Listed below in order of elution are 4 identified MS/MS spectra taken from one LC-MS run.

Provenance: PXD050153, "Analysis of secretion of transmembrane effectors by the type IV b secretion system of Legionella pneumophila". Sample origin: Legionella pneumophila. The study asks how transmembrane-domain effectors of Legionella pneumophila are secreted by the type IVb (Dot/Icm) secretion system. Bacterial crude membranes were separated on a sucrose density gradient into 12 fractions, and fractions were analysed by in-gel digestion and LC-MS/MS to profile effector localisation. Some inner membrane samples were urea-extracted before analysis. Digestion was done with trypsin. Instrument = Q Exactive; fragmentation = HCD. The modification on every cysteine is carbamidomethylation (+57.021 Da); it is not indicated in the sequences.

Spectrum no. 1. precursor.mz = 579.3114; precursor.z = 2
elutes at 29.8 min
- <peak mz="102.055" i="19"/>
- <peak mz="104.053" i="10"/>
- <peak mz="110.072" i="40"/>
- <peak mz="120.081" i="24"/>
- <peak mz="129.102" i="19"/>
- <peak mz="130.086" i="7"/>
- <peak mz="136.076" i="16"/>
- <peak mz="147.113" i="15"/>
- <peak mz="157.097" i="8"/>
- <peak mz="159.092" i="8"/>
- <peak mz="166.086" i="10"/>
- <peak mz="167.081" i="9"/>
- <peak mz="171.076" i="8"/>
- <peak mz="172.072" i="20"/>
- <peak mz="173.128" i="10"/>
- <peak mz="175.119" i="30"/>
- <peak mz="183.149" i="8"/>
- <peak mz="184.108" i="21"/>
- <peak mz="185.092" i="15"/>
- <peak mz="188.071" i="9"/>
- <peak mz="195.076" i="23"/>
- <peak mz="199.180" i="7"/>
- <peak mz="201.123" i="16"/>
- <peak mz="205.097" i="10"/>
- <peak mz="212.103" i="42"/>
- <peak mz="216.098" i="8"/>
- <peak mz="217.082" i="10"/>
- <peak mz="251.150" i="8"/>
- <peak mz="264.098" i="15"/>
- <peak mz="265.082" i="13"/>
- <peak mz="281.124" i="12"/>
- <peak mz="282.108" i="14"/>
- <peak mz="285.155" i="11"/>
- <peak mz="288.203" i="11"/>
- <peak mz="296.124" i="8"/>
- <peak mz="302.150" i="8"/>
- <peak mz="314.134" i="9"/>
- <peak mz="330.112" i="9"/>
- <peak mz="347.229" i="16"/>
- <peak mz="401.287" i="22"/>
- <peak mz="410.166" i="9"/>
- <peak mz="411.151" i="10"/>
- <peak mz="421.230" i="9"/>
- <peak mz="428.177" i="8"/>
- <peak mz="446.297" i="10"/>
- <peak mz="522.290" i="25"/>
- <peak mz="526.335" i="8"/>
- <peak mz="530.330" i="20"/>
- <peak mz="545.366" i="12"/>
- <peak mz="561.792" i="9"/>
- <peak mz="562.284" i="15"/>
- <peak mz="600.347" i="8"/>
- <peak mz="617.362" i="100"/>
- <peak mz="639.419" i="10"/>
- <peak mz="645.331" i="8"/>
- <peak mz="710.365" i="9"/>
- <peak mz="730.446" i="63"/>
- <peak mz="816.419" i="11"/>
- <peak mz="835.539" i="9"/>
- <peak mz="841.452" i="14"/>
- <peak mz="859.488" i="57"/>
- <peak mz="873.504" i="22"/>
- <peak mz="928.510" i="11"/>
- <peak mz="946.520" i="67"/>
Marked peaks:
* 102.055 = immonium E
* 157.097 = internal PS-CO
* 167.081 = internal PS-H2O
* 173.128 = internal IS-CO
* 175.119 = y1
* 184.108 = a2
* 185.092 = internal PS
* 195.076 = b2-NH3
* 201.123 = internal IS
* 212.103 = b2
* 217.082 = internal SE
* 281.124 = b3-H2O
* 282.108 = b3-NH3
* 288.203 = y2
* 296.124 = internal PSE-H2O
* 314.134 = internal PSE
* 401.287 = y3
* 410.166 = b4-H2O
* 411.151 = b4-NH3
* 428.177 = b4
* 522.290 = y9²⁺
* 530.330 = y4
* 617.362 = y5
* 730.446 = y6
* 859.488 = y7
* 928.510 = y8-H2O
* 946.520 = y8
Top candidate: NPSEISELIR (99%)
Mods: none
Elemental formula: C49H84N14O18
Source protein: ATP synthase subunit alpha 2 (atpA2, Q5ZR99)
Order taken from the database: none

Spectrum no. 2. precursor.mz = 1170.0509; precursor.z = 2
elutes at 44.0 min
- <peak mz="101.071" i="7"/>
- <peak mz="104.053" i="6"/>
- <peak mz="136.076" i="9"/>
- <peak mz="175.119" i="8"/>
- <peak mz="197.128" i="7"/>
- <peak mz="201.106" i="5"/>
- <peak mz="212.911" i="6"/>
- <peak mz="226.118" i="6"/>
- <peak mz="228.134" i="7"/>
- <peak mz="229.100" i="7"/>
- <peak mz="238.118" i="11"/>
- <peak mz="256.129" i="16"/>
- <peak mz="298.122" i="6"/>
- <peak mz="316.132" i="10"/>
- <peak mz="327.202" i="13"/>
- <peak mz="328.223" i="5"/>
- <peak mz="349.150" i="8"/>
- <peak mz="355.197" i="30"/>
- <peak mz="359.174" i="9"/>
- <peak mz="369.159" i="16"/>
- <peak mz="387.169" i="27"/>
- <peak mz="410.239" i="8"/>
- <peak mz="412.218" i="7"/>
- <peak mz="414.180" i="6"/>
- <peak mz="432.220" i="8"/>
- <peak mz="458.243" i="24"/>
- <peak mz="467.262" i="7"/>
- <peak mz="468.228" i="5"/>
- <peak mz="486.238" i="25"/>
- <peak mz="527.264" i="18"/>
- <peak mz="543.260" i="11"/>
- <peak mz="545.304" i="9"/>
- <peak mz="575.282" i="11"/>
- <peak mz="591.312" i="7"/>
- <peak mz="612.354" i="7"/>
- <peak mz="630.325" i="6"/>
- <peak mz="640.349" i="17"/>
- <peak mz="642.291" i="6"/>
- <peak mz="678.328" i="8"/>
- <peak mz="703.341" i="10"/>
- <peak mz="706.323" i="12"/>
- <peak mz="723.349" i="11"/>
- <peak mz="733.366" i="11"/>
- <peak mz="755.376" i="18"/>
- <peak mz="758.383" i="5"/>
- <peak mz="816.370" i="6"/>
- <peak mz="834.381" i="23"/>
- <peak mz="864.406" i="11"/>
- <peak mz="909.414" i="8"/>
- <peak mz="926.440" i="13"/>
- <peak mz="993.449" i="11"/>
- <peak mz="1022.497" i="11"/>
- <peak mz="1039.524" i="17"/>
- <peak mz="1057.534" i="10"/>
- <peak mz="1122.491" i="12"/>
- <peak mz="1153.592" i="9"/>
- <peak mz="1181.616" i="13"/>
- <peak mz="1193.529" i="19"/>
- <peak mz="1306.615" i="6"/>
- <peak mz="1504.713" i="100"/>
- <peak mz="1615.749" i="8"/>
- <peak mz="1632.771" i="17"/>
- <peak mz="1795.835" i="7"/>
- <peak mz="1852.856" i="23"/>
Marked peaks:
* 101.071 = immonium Q
* 104.053 = immonium M
* 136.076 = immonium Y
* 175.119 = y1
* 201.106 = a2
* 226.118 = internal QP
* 228.134 = internal AVG
* 229.100 = b2
* 238.118 = internal PSA-H2O
* 256.129 = internal PSA
* 298.122 = b3-H2O
* 316.132 = b3
* 349.150 = internal GYQ
* 355.197 = internal PSAV
* 359.174 = a4
* 369.159 = b4-H2O
* 387.169 = b4
* 412.218 = internal PSAVG
* 432.220 = y3
* 458.243 = a5
* 468.228 = b5-H2O
* 486.238 = b5
* 543.260 = b6
* 545.304 = y4
* 575.282 = internal PSAVGY
* 678.328 = a7
* 706.323 = b7
* 733.366 = y6
* 816.370 = b8-H2O
* 834.381 = b8
* 864.406 = y7
* 993.449 = y8
* 1122.491 = y9
* 1193.529 = y10
* 1306.615 = y11
* 1504.713 = y13
* 1615.749 = y14-NH3
* 1632.771 = y14
* 1795.835 = y15
* 1852.856 = y16
Top candidate: MPSAVGYQPTLAEEMGMLQER isolated at M+1 (99%)
Mods: none
Elemental formula: C99H160N26O33S3
Source protein: ATP synthase subunit beta (atpD, Q5ZRA1)
Order taken from the database: M1-P2, P9-T10, G16-M17, Q19-E20

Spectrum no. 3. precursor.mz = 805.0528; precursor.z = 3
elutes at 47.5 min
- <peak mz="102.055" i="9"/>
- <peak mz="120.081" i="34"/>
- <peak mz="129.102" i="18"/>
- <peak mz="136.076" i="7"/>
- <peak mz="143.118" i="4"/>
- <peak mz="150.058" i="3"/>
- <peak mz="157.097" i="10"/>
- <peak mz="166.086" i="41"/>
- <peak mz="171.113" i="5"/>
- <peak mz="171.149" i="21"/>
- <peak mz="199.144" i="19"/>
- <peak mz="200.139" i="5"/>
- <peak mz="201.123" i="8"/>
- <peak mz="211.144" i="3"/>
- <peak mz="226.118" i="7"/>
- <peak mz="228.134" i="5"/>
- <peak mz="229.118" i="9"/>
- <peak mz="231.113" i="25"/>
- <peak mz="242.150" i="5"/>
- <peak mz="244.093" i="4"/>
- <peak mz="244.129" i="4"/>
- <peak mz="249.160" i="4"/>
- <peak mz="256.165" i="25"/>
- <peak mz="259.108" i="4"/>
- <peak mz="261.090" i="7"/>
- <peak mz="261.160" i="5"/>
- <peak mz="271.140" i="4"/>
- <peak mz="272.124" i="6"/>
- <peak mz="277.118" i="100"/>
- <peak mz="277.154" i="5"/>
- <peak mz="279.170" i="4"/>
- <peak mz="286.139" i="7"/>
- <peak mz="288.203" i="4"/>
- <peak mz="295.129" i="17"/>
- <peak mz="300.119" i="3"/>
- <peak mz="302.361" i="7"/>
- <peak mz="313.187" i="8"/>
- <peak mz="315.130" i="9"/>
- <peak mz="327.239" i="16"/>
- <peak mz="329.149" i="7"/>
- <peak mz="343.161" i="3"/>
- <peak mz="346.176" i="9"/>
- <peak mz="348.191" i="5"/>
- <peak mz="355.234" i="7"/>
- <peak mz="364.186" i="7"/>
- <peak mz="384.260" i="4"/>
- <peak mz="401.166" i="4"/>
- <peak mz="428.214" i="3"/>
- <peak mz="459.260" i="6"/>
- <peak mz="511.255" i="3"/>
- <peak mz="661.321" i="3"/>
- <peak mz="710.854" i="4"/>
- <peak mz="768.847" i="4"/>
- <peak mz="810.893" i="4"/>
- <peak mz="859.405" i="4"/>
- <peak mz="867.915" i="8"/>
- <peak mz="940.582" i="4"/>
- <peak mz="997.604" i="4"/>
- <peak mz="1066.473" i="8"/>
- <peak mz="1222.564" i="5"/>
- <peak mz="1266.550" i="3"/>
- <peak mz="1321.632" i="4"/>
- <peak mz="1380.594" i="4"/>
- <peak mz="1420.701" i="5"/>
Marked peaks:
* 102.055 = immonium E
* 120.081 = immonium F
* 129.102 = internal VG-CO
* 143.118 = internal AV-CO
* 157.097 = internal VG
* 166.086 = y1
* 171.113 = internal AV
* 171.149 = a2
* 199.144 = b2
* 200.139 = internal NI-CO
* 201.123 = internal VE-CO
* 228.134 = internal NI
* 229.118 = internal VE
* 244.093 = internal EN
* 256.165 = b3
* 271.140 = internal GVGG
* 272.124 = internal DGV
* 277.118 = y2-H2O
* 286.139 = internal IDG
* 295.129 = y2
* 313.187 = internal VGVG
* 315.130 = internal AEN
* 327.239 = a4
* 343.161 = internal NID
* 355.234 = b4
* 401.166 = internal DGVE
* 428.214 = internal AENI
* 661.321 = b15²⁺
* 710.854 = b16²⁺
* 810.893 = b18²⁺
* 859.405 = b19-NH3²⁺
* 867.915 = b19²⁺
* 1321.632 = b15
* 1420.701 = b16
Top candidate: VVGVGGGGGNAVEHMVAENIDGVEF (90%)
Mods: none
Elemental formula: C103H161N29O36S
Source protein: Cell division protein FtsZ (ftsZ, A0A2S6EV62)
Order taken from the database: G5-M15, A17-E18, I20-V23

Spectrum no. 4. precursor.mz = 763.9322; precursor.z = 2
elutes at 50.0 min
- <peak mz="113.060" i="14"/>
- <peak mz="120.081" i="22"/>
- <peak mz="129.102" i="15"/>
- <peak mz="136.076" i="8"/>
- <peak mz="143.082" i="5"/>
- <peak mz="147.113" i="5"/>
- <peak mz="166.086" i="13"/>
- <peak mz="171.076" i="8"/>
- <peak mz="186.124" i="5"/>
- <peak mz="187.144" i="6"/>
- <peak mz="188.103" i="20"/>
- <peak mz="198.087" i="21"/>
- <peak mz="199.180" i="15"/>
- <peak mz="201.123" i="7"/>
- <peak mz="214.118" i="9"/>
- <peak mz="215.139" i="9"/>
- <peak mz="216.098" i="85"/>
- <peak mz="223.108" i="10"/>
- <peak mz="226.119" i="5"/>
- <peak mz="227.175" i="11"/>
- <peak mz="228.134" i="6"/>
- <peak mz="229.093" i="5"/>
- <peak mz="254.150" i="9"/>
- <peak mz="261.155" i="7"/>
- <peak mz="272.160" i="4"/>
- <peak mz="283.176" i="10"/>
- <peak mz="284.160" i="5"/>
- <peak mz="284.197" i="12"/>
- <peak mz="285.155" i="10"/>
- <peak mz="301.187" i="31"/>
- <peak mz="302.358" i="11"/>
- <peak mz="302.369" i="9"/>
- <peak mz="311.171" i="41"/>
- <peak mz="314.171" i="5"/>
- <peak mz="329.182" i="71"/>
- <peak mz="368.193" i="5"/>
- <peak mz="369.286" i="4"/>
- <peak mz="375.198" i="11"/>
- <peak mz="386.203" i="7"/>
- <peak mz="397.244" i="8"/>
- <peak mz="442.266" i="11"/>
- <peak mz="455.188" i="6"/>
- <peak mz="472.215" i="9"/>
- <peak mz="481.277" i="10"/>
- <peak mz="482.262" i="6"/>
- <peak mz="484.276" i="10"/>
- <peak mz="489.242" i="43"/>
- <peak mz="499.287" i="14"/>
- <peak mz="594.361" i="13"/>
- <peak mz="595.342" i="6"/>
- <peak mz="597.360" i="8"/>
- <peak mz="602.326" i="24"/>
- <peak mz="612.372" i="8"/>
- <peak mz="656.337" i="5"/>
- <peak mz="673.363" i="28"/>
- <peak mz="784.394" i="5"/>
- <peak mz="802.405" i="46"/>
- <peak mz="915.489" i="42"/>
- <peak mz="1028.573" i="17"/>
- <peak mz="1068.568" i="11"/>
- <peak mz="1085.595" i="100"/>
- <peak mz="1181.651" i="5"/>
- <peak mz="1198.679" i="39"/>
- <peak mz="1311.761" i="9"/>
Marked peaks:
* 129.102 = y1-H2O
* 147.113 = y1
* 187.144 = internal TL-CO
* 188.103 = a2
* 198.087 = b2-H2O
* 199.180 = internal LI-CO
* 215.139 = internal TL
* 216.098 = b2
* 227.175 = internal LI
* 228.134 = internal IN
* 229.093 = internal NN
* 261.155 = y2
* 284.197 = internal LIG
* 301.187 = a3
* 311.171 = b3-H2O
* 314.171 = internal IEA
* 329.182 = b3
* 375.198 = y3
* 442.266 = b4
* 472.215 = y4-NH3
* 481.277 = b5-H2O
* 482.262 = b5-NH3
* 489.242 = y4
* 499.287 = b5
* 594.361 = b6-H2O
* 595.342 = b6-NH3
* 602.326 = y5
* 612.372 = b6
* 656.337 = y6-NH3
* 673.363 = y6
* 784.394 = y7-H2O
* 802.405 = y7
* 915.489 = y8
* 1028.573 = y9
* 1068.568 = y10-NH3
* 1085.595 = y10
* 1181.651 = y11-NH3
* 1198.679 = y11
* 1311.761 = y12
Top candidate: NTLIGLIEAINNNK (99%)
Mods: none
Elemental formula: C66H115N19O22
Order taken from the database: N1-T2